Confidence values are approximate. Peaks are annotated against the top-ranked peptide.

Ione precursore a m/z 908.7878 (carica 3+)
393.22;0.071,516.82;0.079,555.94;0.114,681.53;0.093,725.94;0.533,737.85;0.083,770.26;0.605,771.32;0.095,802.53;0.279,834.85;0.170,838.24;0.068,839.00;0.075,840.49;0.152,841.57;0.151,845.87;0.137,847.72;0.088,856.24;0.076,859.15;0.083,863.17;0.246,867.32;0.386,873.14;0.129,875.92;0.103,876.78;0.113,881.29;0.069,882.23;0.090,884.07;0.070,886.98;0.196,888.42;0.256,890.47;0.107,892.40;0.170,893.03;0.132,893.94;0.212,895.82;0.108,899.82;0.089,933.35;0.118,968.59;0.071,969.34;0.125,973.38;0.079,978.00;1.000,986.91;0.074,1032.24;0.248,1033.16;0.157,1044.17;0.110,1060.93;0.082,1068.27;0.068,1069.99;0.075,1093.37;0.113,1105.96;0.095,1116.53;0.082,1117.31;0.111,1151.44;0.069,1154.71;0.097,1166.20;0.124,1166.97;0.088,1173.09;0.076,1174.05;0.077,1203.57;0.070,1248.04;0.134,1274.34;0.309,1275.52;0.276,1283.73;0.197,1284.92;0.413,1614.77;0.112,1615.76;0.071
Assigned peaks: 859.15: y7; 973.38: y8 +N; 1044.17: y9 +A; 1274.34: y11 +TE; 1614.77: y14 +PQD; 978.00: y17++ +ALR; 1117.31: y19++ +YD; 393.22: b1 +[TMT6plex]-Y; 770.26: b4 +VYD; 555.94: b7++ +ALR; 725.94: b10++ +PQD; 1069.99: b17++; 1151.44: b18++ +Y; 867.32: b13-H2O++; 1060.93: b17-H2O++; 876.78: b13++ or y15-H2O++; 933.35: b14++ or y16-H2O++; 771.32: b4 M+1; 1615.76: y14 M+1
First choice: [TMT6plex]-YVYDALRPQDTEANATTYFTR
Probability correct: 0.99
Next best: nothing close
Modifications: a TMT 6/10/11-plex tag on the N-terminus
Formula: C119[13C]4H183N30[15N]O39
Precursor error: +0.8 ppm
Source protein: Phosphatidylinositol 4-phosphate 3-kinase C2 domain-containing subunit beta (PIK3C2B, O00750)
Protein positions: 1298-1318
Residues the ladder does not order: Y3-D4, A5-R7, P8-D10, T11-E12, A15-T17, F19-R21

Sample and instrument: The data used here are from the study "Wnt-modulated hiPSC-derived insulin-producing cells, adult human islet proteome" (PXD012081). The sample derives from Homo sapiens. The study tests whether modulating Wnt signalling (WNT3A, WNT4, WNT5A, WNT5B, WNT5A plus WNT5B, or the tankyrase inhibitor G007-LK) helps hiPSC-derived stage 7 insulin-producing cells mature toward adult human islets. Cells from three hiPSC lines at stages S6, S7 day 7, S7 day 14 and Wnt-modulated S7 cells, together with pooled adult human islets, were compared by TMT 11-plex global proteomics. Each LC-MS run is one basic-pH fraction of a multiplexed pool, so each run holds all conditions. Sample details: run type: fraction series; material: hiPSC-derived pancreatic endocrine cells and adult pancreatic islets (mixed in TMT pool); extract: basic pH reversed-phase peptide fraction. The peptides come from proteins digested with trypsin. Acquired on Orbitrap Fusion with CID. The fragment scans are low resolution (about ±0.5 m/z).